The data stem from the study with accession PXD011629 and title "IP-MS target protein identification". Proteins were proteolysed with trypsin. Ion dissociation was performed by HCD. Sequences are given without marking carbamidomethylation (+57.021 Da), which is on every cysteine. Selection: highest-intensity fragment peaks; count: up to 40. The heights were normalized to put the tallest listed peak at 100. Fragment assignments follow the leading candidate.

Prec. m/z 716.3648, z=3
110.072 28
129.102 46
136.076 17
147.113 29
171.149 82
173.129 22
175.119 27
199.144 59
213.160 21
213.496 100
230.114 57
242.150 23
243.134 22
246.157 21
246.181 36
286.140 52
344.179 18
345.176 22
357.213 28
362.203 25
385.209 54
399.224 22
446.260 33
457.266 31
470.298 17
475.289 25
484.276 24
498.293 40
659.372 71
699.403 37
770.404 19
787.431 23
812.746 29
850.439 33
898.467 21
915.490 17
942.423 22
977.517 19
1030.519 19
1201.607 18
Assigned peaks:
ion	m/z
y1	147.113
y2	246.181
y4	446.260
y7	659.372
y8	787.431
y10	1030.519
b2	199.144
b5	484.276
y1-H2O	129.102
y3-H2O	357.213
y8-NH3	770.404
y9-NH3	898.467
a2	171.149
internal LGD	286.140
internal VSTG	345.176
internal VLGD	385.209
internal VAEV	399.224
Interpretation: VVLGDSVSTGTTDQQGGVAEVK
Probability correct: 90%
Close rivals: n/a
Elemental formula: C89H151N25O36
Calculated mass: 2146.0754 Da
Precursor mass error: -1.3 ppm
Cleavages seen: 8 of 21
From protein: Guided entry of tail-anchored proteins factor CAMLG (CAMLG, P49069)
Protein positions: 85-106
Protein's organism: Homo sapiens
Measured neutral mass: 2146.073 Da